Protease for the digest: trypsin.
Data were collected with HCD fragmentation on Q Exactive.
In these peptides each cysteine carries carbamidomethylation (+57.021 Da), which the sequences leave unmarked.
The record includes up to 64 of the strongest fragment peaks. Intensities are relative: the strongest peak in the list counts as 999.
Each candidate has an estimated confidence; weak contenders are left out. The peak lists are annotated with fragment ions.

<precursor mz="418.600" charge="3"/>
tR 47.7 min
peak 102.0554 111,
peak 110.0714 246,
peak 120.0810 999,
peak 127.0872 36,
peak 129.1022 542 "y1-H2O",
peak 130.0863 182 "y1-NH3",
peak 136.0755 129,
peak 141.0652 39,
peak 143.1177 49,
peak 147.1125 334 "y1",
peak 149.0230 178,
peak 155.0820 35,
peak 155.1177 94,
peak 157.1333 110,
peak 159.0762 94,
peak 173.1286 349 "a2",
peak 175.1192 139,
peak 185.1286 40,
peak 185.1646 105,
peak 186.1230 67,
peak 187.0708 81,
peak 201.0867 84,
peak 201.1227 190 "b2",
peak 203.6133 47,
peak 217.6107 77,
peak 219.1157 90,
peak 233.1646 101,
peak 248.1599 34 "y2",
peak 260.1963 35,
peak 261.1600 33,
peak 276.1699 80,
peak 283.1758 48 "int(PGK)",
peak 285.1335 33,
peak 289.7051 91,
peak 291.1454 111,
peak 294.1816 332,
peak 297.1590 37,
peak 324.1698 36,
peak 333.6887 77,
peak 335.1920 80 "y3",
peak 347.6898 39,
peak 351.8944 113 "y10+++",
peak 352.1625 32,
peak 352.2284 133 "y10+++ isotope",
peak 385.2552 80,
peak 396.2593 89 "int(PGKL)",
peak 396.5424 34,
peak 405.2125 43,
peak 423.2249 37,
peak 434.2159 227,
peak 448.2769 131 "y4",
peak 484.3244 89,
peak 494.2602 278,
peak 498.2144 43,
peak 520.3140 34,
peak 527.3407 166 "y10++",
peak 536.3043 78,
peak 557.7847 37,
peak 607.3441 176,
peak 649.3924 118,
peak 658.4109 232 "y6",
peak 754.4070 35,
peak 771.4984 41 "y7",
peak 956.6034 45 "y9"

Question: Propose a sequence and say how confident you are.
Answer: LSPGKLPILSTK
ID confidence: confident
Could also be: none
Probable second peptide in the scan: M(ox)VNHFIAEFK (3+), giving y2 294.18, y3 423.22, y4 494.26, b4 498.21, y5 607.34, y6 754.41